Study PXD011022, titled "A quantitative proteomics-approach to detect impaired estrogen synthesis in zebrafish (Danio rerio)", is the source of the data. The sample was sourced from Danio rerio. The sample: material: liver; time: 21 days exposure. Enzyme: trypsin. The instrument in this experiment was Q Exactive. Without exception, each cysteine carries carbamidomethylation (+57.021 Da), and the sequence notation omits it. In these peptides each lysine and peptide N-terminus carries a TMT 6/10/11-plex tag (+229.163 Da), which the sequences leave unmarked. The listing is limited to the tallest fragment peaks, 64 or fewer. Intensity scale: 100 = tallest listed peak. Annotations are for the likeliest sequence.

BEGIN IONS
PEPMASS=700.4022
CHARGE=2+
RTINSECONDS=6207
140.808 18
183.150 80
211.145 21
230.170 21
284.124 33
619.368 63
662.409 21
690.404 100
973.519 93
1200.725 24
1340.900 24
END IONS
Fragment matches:
ion	m/z
b3	619.368
b4	690.404
b7	973.519
a4	662.409
int PL-CO	183.150
int PL	211.145
int PAD	284.124
whole tag	230.170
Assignment: IEFAPADVPLV
Match probability: 75%
Could also be: anything else - 25%